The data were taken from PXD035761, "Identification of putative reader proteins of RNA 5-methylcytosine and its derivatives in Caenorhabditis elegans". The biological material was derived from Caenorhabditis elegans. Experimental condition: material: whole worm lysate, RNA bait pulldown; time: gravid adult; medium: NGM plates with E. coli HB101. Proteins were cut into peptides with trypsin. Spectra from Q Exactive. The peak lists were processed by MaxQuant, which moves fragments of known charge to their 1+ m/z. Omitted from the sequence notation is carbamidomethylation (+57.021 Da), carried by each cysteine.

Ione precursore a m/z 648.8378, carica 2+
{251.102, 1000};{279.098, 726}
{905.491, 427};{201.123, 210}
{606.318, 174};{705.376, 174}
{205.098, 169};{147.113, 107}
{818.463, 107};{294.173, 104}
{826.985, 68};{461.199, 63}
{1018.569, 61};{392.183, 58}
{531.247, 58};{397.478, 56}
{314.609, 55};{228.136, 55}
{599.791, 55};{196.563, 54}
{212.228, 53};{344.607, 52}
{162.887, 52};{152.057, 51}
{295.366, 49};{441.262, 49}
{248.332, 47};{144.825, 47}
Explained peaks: 147.11: y1 +K | 606.32: y6 | 705.38: y7 +V | 818.46: y8 +L | 905.49: y9 +S | 1018.57: y10 +L | 279.10: b2 +DY | 392.18: b3 +L | 461.20: b4-H2O | 251.10: a2 | 201.12: internal LS
Sequence: DYLSLVEATASK
How sure: near certain, 99%
Mods: none
Molecular formula: C57H93N13O21
Monoisotopic mass: 1295.6609 Da
Error: +0.1 ppm
Intensity explained: 74%
Bonds covered: 6 of 11
Protein: Midasin (CELE_F55F10.1, L8E6W9)
Residues: 472-483
Organism: Caenorhabditis elegans
Order not shown by the fragments: D1-Y2, E7-S11